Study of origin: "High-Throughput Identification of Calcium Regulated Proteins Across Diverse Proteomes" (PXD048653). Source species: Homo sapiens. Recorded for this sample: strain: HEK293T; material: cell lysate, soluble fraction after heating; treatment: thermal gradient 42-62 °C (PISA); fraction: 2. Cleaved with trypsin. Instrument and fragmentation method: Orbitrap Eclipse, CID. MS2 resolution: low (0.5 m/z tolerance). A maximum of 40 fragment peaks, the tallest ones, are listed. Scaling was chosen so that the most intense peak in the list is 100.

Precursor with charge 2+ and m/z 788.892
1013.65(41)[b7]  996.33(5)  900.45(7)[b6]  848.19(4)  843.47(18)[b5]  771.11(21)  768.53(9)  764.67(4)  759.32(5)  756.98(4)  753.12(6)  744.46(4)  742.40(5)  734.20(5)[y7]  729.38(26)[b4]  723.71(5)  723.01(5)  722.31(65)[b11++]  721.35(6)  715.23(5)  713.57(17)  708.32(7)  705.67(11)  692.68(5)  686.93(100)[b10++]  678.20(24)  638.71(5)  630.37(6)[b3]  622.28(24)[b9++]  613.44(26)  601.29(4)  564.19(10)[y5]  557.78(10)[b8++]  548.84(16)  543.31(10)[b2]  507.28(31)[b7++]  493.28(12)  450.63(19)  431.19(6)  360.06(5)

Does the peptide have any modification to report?
Yes, it is modified: a TMTpro tag on the N-terminus.

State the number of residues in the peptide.
12 residues.

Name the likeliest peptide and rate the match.
[TMTpro]-THSVNGITEEAD
Assignment confidence: 0.99

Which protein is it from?
Cold shock domain-containing protein E1 (CSDE1, O75534), residues 582 to 593.

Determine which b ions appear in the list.
b2, b3, b4, b5, b6, b7, b8, b9, b10 and b11.

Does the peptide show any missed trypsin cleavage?
No, none.

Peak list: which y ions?
y5 and y7.